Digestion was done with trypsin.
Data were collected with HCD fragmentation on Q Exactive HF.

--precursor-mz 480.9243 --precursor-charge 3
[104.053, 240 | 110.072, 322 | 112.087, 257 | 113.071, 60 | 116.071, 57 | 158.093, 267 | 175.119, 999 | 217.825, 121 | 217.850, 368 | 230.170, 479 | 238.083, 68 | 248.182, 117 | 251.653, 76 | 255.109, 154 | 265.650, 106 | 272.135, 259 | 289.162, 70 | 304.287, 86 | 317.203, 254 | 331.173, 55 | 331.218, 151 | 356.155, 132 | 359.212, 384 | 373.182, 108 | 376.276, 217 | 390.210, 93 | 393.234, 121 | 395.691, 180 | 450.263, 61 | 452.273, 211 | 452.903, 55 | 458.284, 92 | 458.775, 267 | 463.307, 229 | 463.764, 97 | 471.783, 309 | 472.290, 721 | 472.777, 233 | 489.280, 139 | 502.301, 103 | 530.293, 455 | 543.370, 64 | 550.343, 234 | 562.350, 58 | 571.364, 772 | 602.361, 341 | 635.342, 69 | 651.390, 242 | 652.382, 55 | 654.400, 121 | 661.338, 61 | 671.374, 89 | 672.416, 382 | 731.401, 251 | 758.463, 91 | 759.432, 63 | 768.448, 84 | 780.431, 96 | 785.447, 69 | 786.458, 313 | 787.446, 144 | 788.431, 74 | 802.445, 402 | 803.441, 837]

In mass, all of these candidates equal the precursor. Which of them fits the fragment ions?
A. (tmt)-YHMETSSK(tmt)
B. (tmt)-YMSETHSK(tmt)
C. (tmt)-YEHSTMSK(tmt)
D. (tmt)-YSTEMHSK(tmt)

Best fit: A
Counting the matched b and y ions gives 11 for A, 3 for B, 3 for C and 4 for D.

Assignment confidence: 0.99
Annotated peaks: imm(M) 104.053 | imm(H) 110.072 | tag ion 230.170 | b2++ 265.650 | b3++ 331.173 | y1 376.276 | b1 393.234 | b4++ 395.691 | y2 463.307 | a2 502.301 | b2 530.293 | y3 550.343 | y4 651.390 | b3 661.338 | y5 780.431